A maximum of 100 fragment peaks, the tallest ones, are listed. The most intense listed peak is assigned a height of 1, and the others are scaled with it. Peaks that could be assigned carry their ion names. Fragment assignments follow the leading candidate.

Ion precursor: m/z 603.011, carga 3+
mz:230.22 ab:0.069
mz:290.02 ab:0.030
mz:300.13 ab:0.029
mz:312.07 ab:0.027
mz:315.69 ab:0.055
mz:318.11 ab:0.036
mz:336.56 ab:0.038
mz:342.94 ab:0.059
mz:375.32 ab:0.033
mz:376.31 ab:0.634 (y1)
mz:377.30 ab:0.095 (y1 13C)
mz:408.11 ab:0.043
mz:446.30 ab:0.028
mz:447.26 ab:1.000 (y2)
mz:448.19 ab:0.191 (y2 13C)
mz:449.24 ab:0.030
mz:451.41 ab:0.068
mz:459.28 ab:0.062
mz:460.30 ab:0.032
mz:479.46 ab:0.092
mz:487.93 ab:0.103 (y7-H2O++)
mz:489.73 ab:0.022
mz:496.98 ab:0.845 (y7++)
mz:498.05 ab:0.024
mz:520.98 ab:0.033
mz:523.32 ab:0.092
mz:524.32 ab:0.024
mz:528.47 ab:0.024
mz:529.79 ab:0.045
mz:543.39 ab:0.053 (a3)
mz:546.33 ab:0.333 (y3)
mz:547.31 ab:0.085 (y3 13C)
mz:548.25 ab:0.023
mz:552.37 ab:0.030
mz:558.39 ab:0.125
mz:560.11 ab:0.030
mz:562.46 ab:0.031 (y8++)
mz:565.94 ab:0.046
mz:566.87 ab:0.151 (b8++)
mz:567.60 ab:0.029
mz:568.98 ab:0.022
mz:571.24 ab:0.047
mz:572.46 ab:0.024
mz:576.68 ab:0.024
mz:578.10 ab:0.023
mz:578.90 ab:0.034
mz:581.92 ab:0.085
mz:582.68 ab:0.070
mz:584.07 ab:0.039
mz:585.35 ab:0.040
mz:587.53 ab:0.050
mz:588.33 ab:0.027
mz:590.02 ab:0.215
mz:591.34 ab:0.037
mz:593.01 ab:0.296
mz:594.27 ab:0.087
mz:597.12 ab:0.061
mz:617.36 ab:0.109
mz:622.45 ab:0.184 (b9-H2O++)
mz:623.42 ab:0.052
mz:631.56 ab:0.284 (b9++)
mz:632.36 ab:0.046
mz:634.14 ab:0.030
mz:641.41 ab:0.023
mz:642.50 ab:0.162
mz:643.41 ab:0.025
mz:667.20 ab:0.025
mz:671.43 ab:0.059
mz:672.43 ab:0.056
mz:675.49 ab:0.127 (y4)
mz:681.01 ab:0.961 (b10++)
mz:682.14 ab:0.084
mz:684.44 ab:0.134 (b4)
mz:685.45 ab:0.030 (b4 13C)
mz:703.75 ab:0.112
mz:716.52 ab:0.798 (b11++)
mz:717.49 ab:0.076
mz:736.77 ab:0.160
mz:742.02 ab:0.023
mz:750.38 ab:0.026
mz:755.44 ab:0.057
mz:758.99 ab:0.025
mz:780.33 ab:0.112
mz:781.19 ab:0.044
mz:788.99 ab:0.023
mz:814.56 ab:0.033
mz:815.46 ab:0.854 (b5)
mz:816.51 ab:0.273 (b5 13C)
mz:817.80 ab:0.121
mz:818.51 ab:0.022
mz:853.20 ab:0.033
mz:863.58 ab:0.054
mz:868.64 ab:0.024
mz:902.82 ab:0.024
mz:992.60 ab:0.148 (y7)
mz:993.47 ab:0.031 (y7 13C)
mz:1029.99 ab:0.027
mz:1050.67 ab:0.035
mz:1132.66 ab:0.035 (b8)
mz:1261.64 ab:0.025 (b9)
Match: (tmt)-INNLMPGYEVAK(tmt) (99%)
Modifications: a TMT 6/10/11-plex tag on the N-terminus and a TMT 6/10/11-plex tag on K12
Chemical formula: C76[13C]8H137N17[15N]2O22S
Matched intensity: 64%
Bonds covered: 6 of 11
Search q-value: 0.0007
Taxon: Homo sapiens
Neutral mass: 1806.011 Da
Order not shown by the fragments: I1-L4, P6-Y8

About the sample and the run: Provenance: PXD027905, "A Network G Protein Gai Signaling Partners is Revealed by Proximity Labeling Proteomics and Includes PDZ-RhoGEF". Organism: Homo sapiens. The digestion used trypsin. Recorded with CID fragmentation (instrument: Orbitrap Fusion). The fragment scans are low resolution (about ±0.5 m/z).